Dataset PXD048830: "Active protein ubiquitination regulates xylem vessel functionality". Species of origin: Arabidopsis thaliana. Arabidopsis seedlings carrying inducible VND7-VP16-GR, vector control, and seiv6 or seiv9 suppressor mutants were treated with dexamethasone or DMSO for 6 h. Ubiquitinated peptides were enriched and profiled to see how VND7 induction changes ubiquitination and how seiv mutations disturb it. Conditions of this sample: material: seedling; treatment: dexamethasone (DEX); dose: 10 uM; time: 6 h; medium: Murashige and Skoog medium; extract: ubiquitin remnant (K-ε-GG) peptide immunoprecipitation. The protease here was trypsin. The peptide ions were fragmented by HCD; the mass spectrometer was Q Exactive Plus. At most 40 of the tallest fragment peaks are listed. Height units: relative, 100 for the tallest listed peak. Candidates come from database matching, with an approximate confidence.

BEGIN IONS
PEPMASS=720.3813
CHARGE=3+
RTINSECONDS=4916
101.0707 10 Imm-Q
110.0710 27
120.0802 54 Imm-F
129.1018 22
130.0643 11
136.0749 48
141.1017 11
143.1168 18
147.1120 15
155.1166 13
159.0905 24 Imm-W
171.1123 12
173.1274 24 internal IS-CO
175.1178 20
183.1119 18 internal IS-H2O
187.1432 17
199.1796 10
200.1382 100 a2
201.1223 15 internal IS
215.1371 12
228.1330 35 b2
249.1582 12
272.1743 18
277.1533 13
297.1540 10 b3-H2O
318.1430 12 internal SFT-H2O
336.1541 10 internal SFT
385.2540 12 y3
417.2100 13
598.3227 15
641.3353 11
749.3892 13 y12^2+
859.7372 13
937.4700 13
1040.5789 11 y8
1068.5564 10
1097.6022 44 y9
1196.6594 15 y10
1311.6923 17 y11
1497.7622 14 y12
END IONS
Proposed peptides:
- NISFTVWDVGGQDK[GG]IRPL	probable
Mods: a diglycine remnant of ubiquitin on K14 | Elemental formula: C97H151N27O29 | Monoisotopic mass: 2158.1171 Da | Bonds covered: 7 of 17 | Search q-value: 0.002 | Specificity: one end was not made by the enzyme